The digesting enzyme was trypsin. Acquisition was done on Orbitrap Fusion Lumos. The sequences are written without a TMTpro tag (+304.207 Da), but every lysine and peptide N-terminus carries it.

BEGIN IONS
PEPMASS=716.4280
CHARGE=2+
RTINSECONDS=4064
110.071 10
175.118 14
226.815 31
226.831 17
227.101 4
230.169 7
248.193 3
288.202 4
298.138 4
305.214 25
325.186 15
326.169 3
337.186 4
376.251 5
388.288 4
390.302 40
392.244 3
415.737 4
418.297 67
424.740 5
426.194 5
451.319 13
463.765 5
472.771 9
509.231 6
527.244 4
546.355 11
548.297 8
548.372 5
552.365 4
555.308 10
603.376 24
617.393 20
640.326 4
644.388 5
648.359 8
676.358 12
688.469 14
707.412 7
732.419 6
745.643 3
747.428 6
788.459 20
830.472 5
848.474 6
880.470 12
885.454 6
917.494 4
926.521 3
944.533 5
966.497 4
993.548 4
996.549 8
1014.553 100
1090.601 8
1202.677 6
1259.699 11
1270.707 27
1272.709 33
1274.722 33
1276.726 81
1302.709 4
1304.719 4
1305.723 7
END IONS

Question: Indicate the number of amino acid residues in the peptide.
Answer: It contains 10 residues.

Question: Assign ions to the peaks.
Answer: y1 +R = 175.118; y7 = 788.459; y8 +E = 917.494; y9 +P = 1014.553; b1 +I = 418.297; b3 +PE = 644.388; b6 +AQT = 944.533; y9-H2O = 996.549; b6-H2O = 926.521; a1 = 390.302; internal PEA = 298.138; internal PEAQ = 426.194; internal PEAQT = 527.244; internal PEAQTI = 640.326; whole tag = 305.214

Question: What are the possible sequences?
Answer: {"IPEAQTILSR": 0.99}

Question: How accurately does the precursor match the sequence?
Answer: The m/z should be 716.4282 in theory, so the error is -0.2 ppm.